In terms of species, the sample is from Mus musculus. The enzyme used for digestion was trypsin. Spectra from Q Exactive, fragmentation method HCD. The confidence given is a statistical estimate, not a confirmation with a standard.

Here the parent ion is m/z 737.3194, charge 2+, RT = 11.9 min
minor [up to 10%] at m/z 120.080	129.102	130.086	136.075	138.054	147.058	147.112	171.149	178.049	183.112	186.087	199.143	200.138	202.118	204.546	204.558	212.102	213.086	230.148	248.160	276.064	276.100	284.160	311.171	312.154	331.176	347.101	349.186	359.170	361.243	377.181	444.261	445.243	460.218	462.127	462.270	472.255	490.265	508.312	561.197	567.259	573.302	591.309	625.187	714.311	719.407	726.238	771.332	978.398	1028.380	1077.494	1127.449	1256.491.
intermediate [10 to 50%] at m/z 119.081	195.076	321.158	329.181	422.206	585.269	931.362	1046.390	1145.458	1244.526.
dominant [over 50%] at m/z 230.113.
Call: TQVVDC(cam)GEYTC(pam)K (75%)
Neutral mass: 1472.624 Da
Marked peaks:
m/z 129.102: y1-H2O
m/z 130.086: y1-NH3
m/z 136.075: immonium Y
m/z 147.112: y1
m/z 171.149: int VV-CO
m/z 199.143: int VV
m/z 202.118: a2
m/z 212.102: b2-H2O
m/z 213.086: b2-NH3
m/z 230.113: b2
m/z 276.064: int DC(cam)
m/z 276.100: int TC(pam)
m/z 311.171: b3-H2O
m/z 312.154: b3-NH3
m/z 321.158: y2
m/z 329.181: b3
m/z 347.101: int C(cam)GE
m/z 422.206: y3
m/z 462.127: int DC(cam)GE
m/z 567.259: y4-H2O
m/z 585.269: y4
m/z 714.311: y5
m/z 771.332: y6
m/z 931.362: y7
m/z 1028.380: y8-H2O
m/z 1046.390: y8
m/z 1127.449: y9-H2O
m/z 1145.458: y9
m/z 1244.526: y10